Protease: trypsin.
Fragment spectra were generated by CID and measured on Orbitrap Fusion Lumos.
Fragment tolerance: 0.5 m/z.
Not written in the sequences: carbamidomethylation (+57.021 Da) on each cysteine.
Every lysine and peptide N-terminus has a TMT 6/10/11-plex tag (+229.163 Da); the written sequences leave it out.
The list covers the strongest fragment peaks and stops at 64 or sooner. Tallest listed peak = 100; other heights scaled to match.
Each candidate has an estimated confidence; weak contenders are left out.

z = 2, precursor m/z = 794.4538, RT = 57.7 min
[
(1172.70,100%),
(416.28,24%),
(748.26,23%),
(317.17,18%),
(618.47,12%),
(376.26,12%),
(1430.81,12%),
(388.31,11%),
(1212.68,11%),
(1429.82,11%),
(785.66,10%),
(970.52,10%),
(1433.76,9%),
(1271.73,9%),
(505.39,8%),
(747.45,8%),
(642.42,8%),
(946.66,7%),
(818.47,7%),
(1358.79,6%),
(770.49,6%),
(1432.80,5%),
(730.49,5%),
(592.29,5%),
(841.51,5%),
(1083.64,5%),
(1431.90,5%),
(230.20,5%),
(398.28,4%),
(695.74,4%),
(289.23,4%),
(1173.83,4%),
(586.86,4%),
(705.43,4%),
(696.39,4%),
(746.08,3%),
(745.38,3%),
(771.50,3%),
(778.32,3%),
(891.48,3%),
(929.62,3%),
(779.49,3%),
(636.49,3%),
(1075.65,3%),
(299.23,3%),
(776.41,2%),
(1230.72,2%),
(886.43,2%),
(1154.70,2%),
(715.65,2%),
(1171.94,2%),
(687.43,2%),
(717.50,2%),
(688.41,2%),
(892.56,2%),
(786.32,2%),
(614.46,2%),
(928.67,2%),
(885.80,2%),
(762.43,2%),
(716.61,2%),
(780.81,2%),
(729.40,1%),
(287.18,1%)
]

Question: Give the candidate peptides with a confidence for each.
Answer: SVPEQAELEK
How sure: 99%

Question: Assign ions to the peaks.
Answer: y(1) (376.26) | y(2) (505.39) | y(3) (618.47) | y(4) (747.45) | y(5) (818.47) | y(6) (946.66) | y(7) (1075.65) | y(8) (1172.70) | y(8)^2 (586.86) | y(9) (1271.73) | y(9)^2 (636.49) | b(1) (317.17) | b(2) (416.28) | b(4) (642.42) | b(5) (770.49) | b(6) (841.51) | b(7) (970.52) | b(8) (1083.64) | b(9) (1212.68) | y(4)-NH3 (730.49) | y(6)-H2O (928.67) | y(6)-NH3 (929.62) | y(8)-H2O (1154.70) | b(2)-H2O (398.28) | a(1) (289.23) | a(2) (388.31) | a(4) (614.46) | precursor-H2O^2 (785.66) | b(5) 13C (771.50) | y(8) 13C (1173.83)

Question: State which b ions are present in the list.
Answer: b1, b2, b4, b5, b6, b7, b8 and b9.